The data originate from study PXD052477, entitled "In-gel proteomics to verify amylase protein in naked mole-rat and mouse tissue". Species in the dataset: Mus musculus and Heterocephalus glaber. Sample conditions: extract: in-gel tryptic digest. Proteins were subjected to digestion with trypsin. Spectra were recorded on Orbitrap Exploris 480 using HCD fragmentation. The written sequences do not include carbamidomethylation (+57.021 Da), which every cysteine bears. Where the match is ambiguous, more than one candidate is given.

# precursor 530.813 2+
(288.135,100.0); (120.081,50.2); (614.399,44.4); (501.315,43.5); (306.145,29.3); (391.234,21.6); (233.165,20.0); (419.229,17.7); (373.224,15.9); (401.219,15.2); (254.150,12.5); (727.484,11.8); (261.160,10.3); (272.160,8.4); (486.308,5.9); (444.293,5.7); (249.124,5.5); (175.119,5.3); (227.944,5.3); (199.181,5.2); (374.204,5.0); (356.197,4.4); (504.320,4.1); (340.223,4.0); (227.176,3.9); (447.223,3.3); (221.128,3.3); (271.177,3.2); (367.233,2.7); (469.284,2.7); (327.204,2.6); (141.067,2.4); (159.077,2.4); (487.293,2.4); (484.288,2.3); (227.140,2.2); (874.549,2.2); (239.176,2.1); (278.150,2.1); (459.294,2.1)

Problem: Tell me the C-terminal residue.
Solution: That is arginine (R).

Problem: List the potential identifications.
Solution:
  M[Oxidation]VSLLGVAVR | near certain

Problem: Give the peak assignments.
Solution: y1 = 175.119 | a3 = 306.145 | int. GVAV = 327.204 | y4 = 444.293 | b4 = 447.223 | y5-NH3 = 484.288 | y5 = 501.315 | y6 = 614.399 | y7 = 727.484

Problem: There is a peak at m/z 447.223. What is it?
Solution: Ion: b4. m/z: 447.223. Corresponds to the first 4 residues (MVSL), charge 1+.

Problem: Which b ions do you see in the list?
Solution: b4.